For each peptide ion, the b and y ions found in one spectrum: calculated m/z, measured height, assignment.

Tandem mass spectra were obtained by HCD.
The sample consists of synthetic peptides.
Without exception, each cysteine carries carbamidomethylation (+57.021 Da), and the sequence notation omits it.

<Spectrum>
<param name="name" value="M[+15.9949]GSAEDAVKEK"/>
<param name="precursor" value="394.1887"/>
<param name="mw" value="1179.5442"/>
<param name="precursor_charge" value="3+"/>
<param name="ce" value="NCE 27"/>
<mass>147.113 252.163 276.155 287.682 345.195 404.250 409.716 445.235 488.751 503.319 517.262 574.356 678.240 689.383</mass>
<ab>862 302 449 609 626 1000 446 671 365 853 347 335 331 561</ab>
<annotation>"y1" "y4²⁺" "y2" "y5²⁺" "y6²⁺" "y3" "y7²⁺" "y8²⁺" "y9²⁺" "y4" "y10²⁺" "y5" "b7" "y6"</annotation>
</Spectrum>

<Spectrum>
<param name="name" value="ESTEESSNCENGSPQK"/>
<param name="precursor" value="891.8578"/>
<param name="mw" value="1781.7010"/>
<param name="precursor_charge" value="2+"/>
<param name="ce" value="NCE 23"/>
<mass>147.113 372.224 459.256 516.278 630.321 663.247 783.820 864.322 919.394 1033.437 1120.469 1153.395 1411.491</mass>
<ab>159 1000 151 268 157 203 443 134 165 183 596 171 360</ab>
<annotation>"y1" "y3" "y4" "y5" "y6" "b6" "y14²⁺" "b8" "y8" "y9" "y10" "b10" "b13"</annotation>
</Spectrum>

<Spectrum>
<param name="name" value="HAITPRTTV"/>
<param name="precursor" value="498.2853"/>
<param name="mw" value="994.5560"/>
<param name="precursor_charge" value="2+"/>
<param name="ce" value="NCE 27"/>
<mass>110.071 118.086 209.103 219.134 322.187 338.698 389.222 423.235 439.746 476.283 573.336 674.383 787.467 858.504</mass>
<ab>390 5 857 10 142 17 9 45 32 53 148 343 1000 585</ab>
<annotation>"H immonium" "y1" "b2" "y2" "b3" "b6²⁺" "b7²⁺" "b4" "b8²⁺" "y4" "y5" "y6" "y7" "y8"</annotation>
</Spectrum>

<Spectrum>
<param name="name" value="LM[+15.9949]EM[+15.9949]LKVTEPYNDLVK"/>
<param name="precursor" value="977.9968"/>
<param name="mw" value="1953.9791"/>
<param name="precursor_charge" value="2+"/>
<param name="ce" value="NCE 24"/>
<mass>246.181 359.265 650.289 778.384 798.868 848.451 855.410 877.452 904.944 978.500 1078.542 1107.542 1177.610</mass>
<ab>4 2 4 3 4 18 3 10 4 1000 11 11 8</ab>
<annotation>"y2" "y3" "b5" "b6" "b13²⁺" "y7" "b14²⁺" "b7" "b15²⁺" "b8" "y9" "b9" "y10"</annotation>
</Spectrum>

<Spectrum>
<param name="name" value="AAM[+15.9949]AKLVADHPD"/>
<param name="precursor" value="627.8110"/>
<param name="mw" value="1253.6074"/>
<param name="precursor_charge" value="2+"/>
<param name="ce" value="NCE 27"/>
<mass>134.045 143.081 231.098 290.117 361.154 368.156 512.766 554.221 556.774 602.333 653.289 701.401 766.373 887.466 894.468 965.505 1024.524</mass>
<ab>50 40 1000 120 74 109 164 106 147 85 120 77 169 104 69 66 312</ab>
<annotation>"y1" "b2" "y2" "b3" "b4" "y3" "b10²⁺" "y5" "y10²⁺" "b6" "y6" "b7" "y7" "b9" "y8" "y9" "b10"</annotation>
</Spectrum>